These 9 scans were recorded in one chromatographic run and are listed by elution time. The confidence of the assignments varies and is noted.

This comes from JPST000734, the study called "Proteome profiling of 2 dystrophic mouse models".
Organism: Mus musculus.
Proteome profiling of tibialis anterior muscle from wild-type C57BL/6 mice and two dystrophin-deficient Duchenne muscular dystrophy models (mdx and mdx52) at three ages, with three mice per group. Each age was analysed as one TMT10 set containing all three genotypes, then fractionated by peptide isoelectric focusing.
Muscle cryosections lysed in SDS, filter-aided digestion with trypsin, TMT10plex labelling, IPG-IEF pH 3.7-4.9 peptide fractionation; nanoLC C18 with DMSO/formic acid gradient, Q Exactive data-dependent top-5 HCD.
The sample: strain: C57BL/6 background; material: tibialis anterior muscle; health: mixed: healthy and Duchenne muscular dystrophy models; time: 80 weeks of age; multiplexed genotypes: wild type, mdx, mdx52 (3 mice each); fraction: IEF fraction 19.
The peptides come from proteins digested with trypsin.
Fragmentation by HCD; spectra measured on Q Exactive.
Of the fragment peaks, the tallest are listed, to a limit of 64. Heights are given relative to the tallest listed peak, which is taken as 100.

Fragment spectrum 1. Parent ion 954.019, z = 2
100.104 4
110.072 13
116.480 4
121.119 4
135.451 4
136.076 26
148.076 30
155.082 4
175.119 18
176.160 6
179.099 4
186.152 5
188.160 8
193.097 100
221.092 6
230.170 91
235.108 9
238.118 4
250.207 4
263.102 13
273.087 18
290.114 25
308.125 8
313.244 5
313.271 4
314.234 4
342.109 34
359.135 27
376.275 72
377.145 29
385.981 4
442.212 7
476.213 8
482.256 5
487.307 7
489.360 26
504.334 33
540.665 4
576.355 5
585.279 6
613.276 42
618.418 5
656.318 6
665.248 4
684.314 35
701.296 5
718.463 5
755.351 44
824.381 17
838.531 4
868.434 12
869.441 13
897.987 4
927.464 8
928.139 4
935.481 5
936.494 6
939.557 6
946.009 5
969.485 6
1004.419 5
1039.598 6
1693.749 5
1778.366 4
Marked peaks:
376.275  y1
504.334  y2
718.463  y4
1039.598  y7
442.212  b2
613.276  b4
684.314  b5
755.351  b6
868.434  b7
969.485  b8
487.307  y2-NH3
585.279  a4
656.318  a5
136.076  immonium Y
230.170  cleaved tag
869.441  b7 iso1
Peptide matches:
1. (tmt)-D(-h2o)DGNAAITGYTIQK(tmt), probability 0.45
2. (tmt)-DD(-h2o)GNAAITGYTIQK(tmt), probability 0.45
Protein's organism: Mus musculus

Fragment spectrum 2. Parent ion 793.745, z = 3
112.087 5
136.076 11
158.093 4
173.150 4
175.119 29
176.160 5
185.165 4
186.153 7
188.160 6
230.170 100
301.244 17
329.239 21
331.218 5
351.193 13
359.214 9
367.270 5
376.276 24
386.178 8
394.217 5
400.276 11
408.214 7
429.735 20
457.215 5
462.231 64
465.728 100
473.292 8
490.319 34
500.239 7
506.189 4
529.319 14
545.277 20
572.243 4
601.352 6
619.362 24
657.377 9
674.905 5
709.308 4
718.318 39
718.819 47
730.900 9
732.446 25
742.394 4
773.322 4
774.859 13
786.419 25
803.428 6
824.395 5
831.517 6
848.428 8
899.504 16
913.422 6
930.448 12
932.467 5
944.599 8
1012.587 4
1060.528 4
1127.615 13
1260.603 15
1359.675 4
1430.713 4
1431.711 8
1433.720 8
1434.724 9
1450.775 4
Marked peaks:
376.276  y1
490.319  y2
619.362  y3
732.446  y4
831.517  y5
944.599  y6
359.214  b1
545.277  b3
351.193  b4(2+)
408.214  b5(2+)
930.448  b6
465.728  b6(2+)
500.239  b7(2+)
718.318  b11(2+)
774.859  b12(2+)
824.395  b13(2+)
473.292  y2-NH3
601.352  y3-H2O
913.422  b6-NH3
457.215  b6-NH3(2+)
709.308  b11-H2O(2+)
331.218  a1
386.178  int. DRN
112.087  immonium R-NH3
136.076  immonium Y
230.170  cleaved tag
718.819  b11(2+) iso1
Peptide matches:
1. (tmt)-EADRNDS(-h2o)GTYDLVLENK(tmt), probability 0.70
2. (tmt)-EADRNDSGTYD(-h2o)LVLENK(tmt), probability 0.15
Protein's organism: Mus musculus

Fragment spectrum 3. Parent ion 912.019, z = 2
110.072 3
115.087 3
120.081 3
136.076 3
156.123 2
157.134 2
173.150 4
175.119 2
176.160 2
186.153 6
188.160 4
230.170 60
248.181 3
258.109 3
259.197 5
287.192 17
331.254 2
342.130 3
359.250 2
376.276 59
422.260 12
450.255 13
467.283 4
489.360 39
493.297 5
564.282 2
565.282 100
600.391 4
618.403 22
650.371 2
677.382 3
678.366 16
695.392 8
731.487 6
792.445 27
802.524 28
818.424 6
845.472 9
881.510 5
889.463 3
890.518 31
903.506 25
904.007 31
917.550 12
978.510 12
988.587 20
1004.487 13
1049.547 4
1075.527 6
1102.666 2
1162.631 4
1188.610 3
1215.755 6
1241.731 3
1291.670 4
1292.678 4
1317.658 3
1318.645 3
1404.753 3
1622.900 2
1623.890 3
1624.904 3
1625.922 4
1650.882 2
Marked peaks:
376.276  y1
489.360  y2
618.403  y3
731.487  y4
802.524  y5
917.550  y6
988.587  y7
287.192  b1
450.255  b2
565.282  b3
678.366  b4
359.250  y1-NH3
600.391  y3-H2O
259.197  a1
422.260  a2
650.371  a4
258.109  int. ADA
136.076  immonium Y
230.170  cleaved tag
Peptide matches:
1. (tmt)-GYDLRADAIEIK(tmt) as its M+1 isotope, probability 0.90
Backbone bonds with an ion: 11 of 11
Protein's organism: Mus musculus

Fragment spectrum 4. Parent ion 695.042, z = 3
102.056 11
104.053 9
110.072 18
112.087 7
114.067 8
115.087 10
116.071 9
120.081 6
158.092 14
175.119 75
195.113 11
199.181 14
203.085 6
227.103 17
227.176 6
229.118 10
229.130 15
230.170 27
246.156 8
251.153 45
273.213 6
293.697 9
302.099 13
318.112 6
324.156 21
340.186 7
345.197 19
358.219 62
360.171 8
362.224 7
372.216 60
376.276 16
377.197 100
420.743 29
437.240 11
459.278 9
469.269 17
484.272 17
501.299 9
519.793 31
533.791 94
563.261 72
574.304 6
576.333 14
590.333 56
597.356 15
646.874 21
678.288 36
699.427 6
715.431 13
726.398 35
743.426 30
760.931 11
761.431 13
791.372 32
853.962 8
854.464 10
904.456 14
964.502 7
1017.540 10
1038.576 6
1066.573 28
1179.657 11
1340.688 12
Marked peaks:
175.119  y1
246.156  y2
377.197  y3
563.261  y5
678.288  y6
791.372  y7
904.456  y8
1017.540  y9
1340.688  y12
345.197  b1
501.299  b2
251.153  b2(2+)
743.426  b4
372.216  b4(2+)
420.743  b5(2+)
469.269  b6(2+)
1066.573  b7
533.791  b7(2+)
1179.657  b8
590.333  b8(2+)
646.874  b9(2+)
760.931  b11(2+)
853.962  b13(2+)
158.092  y1-NH3
229.130  y2-NH3
360.171  y3-NH3
484.272  b2-NH3
597.356  b3-NH3
726.398  b4-NH3
715.431  a4
1038.576  a7
195.113  int. PP
199.181  int. LI-CO
203.085  int. MA
227.103  int. EP
227.176  int. LI
229.118  int. LD
302.099  int. DAN(deam)
318.112  int. AN(deam)M
324.156  int. EPP
340.186  int. LEP
437.240  int. LEPP
102.056  immonium E
104.053  immonium M
112.087  immonium R-NH3
230.170  cleaved tag
761.431  b11(2+) iso1
854.464  b13(2+) iso1
Peptide matches:
1. (tmt)-DRLEPPELILDAN(deam)MAR, probability 0.99
Backbone bonds with an ion: 13 of 15
Protein's organism: Mus musculus

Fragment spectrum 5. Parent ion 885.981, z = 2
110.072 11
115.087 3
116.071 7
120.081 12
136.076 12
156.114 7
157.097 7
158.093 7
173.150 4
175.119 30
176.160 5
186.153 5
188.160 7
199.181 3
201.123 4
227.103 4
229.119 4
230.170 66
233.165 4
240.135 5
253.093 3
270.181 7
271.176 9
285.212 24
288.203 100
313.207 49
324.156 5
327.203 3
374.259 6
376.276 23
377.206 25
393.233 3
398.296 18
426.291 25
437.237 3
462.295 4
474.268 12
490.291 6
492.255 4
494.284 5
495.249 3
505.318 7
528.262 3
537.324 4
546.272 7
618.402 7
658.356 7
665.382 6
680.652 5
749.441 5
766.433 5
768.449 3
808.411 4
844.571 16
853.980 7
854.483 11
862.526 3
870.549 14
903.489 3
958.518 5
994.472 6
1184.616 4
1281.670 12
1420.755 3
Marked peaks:
175.119  y1
288.203  y2
474.268  y4
958.518  y8
1184.616  y10
1281.670  y11
377.206  b1
490.291  b2
158.093  y1-NH3
271.176  y2-NH3
426.291  b2-CH4SO
749.441  b5-CH4SO
862.526  b6-CH4SO
462.295  a2
853.980  prec-CH4SO(2+)
324.156  int. PPE
437.237  int. LPPE
230.170  cleaved tag
854.483  prec-CH4SO(2+) iso1
Peptide matches:
1. (tmt)-M(ox)LPPEIE(me)LDADLR, probability 0.65
2. (tmt)-M(ox)LPPEIELD(me)ADLR, probability 0.20
Protein's organism: Mus musculus

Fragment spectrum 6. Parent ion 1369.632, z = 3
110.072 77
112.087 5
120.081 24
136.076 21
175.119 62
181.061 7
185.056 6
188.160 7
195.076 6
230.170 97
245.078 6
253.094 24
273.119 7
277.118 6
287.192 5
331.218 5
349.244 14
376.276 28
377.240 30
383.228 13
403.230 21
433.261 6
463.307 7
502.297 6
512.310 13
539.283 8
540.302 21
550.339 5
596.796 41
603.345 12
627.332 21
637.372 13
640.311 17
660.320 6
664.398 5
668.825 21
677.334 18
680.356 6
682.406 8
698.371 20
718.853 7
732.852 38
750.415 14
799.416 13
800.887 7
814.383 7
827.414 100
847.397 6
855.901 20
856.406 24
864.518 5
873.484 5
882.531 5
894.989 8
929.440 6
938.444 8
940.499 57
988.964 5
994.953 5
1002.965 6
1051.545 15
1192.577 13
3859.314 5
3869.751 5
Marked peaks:
175.119  y1
403.230  y3
502.297  y4
603.345  y5
750.415  y6
994.953  y18(2+)
377.240  b1
540.302  b2
627.332  b3
698.371  b4
827.414  b5
940.499  b6
539.283  b7(2+)
1192.577  b8
596.796  b8(2+)
640.311  b9(2+)
668.825  b10(2+)
732.852  b11(2+)
814.383  b12(2+)
938.444  b14(2+)
1002.965  b15(2+)
273.119  y2-NH3
680.356  b4-H2O
855.901  b13-H2O(2+)
929.440  b14-H2O(2+)
349.244  a1
512.310  a2
799.416  a5
253.094  int. HD
277.118  int. FE
110.072  immonium H
112.087  immonium R-NH3
120.081  immonium F
136.076  immonium Y
230.170  cleaved tag
856.406  b13-H2O(2+) iso1
Peptide matches:
1. (tmt)-FYSAELHDSGQYTFEISNEVGSSSC(cam)ETTFTVLDR as its M+1 isotope, probability 0.90
2. (tmt)-FYSAELHDSGQYTFEISN(deam)EVGSSSC(cam)ETTFTVLDR, probability 0.10
Backbone bonds with an ion: 20 of 33
Protein's organism: Mus musculus

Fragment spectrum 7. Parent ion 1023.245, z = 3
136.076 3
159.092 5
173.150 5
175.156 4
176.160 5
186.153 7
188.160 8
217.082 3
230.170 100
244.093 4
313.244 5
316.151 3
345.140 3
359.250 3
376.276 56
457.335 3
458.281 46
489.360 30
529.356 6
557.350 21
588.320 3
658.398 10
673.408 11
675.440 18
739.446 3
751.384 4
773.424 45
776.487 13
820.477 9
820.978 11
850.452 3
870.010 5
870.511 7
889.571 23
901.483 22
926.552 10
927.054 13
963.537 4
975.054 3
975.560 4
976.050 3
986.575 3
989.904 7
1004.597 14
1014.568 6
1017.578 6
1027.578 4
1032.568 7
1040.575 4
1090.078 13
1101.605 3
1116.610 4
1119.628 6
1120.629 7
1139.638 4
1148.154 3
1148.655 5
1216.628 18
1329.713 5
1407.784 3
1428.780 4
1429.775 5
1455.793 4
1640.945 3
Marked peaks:
376.276  y1
489.360  y2
675.440  y3
776.487  y4
889.571  y5
1004.597  y6
1119.628  y7
820.477  y9(2+)
870.010  y10(2+)
926.552  y11(2+)
1027.578  y13(2+)
1148.154  y15(2+)
458.281  b1
557.350  b2
658.398  b3
773.424  b4
901.483  b5
1014.568  b6
1101.605  b7
1216.628  b8
1329.713  b9
1428.780  b10
975.054  b12(2+)
1032.568  b13(2+)
1090.078  b14(2+)
359.250  y1-NH3
975.560  y12-NH3(2+)
1139.638  y15-NH3(2+)
529.356  a2
986.575  a6
217.082  int. TD
244.093  int. DQ
316.151  int. VTD
345.140  int. TDQ
588.320  int. K(tmt)DD
751.384  int. YK(tmt)DD
136.076  immonium Y
159.092  immonium W
230.170  cleaved tag
820.978  y9(2+) iso1
870.511  y10(2+) iso1
927.054  y11(2+) iso1
1120.629  y7 iso1
1148.655  y15(2+) iso1
1429.775  b10 iso1
Peptide matches:
1. (tmt)-K(succ)VTDQISDIVYK(tmt)DDLTWLK(tmt), probability 0.90
Backbone bonds with an ion: 17 of 18
Protein's organism: Mus musculus

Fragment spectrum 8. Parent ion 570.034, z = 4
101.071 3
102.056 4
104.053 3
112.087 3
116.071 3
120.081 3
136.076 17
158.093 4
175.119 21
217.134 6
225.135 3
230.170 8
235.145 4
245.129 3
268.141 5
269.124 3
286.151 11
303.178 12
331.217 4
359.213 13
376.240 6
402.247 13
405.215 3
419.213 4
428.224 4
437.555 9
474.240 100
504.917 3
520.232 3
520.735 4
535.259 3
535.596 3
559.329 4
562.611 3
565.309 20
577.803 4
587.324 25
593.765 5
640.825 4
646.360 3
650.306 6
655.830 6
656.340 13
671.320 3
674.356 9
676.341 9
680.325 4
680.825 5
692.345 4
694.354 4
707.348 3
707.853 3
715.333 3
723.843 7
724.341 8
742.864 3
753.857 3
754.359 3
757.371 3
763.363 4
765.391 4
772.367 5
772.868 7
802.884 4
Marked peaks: no ion series assigned
Peptide matches: unassigned

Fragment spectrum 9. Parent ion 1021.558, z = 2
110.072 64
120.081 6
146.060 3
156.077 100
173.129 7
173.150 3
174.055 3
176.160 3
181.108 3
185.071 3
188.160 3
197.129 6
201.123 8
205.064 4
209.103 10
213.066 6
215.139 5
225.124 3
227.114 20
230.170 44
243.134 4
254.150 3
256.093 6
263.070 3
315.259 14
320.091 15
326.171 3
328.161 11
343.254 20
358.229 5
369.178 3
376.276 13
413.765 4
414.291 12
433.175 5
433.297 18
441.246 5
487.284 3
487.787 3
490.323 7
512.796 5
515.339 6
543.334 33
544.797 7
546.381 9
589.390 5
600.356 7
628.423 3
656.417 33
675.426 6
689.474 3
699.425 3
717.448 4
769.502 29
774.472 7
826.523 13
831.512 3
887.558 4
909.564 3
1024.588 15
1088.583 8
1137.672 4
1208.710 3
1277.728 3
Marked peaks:
156.077  y1
227.114  y2
328.161  y3
441.246  y4
343.254  b1
414.291  b2
543.334  b3
656.417  b4
769.502  b5
826.523  b6
1088.583  b8
209.103  y2-H2O
909.564  b7-CH4SO
1024.588  b8-CH4SO
1137.672  b9-CH4SO
1208.710  b10-CH4SO
315.259  a1
515.339  a3
628.423  a4
173.129  int. SL-CO
197.129  int. IT-H2O
201.123  int. SL
205.064  int. GM(ox)
215.139  int. IT
225.124  int. EL-H2O
243.134  int. EL
263.070  int. M(ox)D
320.091  int. GM(ox)D
433.175  int. LGM(ox)D
110.072  immonium H
230.170  cleaved tag
Peptide matches:
1. (tmt)-IAELLGM(ox)DLASLEITAH, probability 0.99
Backbone bonds with an ion: 11 of 16
Protein's organism: Mus musculus